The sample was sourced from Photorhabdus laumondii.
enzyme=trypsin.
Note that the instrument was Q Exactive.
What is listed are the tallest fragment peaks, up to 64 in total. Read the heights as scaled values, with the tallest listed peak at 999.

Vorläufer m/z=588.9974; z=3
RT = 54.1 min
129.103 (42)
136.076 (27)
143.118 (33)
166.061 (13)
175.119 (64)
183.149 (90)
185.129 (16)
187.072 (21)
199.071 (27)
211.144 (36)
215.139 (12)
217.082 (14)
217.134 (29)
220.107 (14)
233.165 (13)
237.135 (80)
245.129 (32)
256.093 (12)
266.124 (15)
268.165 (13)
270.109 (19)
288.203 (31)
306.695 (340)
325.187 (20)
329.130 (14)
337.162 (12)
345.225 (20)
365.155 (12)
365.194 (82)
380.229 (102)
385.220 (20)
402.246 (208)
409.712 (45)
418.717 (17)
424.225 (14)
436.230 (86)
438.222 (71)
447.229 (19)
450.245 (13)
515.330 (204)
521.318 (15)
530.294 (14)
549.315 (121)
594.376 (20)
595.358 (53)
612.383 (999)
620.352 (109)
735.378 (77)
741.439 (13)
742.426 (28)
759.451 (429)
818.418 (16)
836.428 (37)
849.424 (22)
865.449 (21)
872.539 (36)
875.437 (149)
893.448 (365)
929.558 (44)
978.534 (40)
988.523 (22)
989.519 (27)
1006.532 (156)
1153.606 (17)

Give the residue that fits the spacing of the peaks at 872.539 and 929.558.
Observed difference: 57.019. Matching residue: glycine (G). Residue mass: 57.021.

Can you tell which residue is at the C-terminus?
Arginine, R.

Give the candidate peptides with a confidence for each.
VHQALADTGIFPLGGIR
Estimated probability: 99%
Next best: nothing close

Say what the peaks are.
[(612.383, "y(6)"), (759.451, "y(7)"), (893.448, "b(9)"), (306.695, "y(6) 2+"), (402.246, "y(4)"), (515.330, "y(5)"), (1006.532, "b(10)"), (875.437, "b(9)-H2O"), (549.315, "b(5)"), (620.352, "b(6)"), (380.229, "y(7) 2+"), (183.149, "int. PL-CO"), (436.230, "b(4)"), (365.194, "b(3)"), (237.135, "b(2)"), (735.378, "b(7)"), (438.222, "b(9)-H2O 2+"), (175.119, "y(1)"), (595.358, "y(6)-NH3"), (409.712, "b(8)-H2O 2+"), (929.558, "y(9)"), (978.534, "a(10)"), (836.428, "b(8)"), (211.144, "int. PL"), (872.539, "y(8)"), (245.129, "int. FP"), (288.203, "y(2)"), (217.134, "int. FP-CO"), (742.426, "y(7)-NH3"), (199.071, "int. DT-H2O"), (988.523, "b(10)-H2O"), (865.449, "a(9)"), (187.072, "int. AD"), (325.187, "int. PLGG"), (345.225, "y(3)"), (385.220, "y(4)-NH3"), (447.229, "b(9) 2+"), (1153.606, "b(11)"), (418.717, "b(8) 2+"), (818.418, "b(8)-H2O"), (185.129, "int. AL"), (521.318, "a(5)"), (266.124, "int. HQ"), (217.082, "int. DT"), (268.165, "int. PLG"), (450.245, "int. HQAL"), (337.162, "int. HQA")]

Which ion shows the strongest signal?
What appears at m/z 612.383 is y(6), namely the last 6 residues (PLGGIR), charge 1+.

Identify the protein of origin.
5-carboxymethyl-2-hydroxymuconate Delta-isomerase (GPY51_03470, A0A6L9JGJ0), residues 25 to 41.

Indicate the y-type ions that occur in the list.
y1, y2, y3, y4, y5, y6, y7, y8 and y9.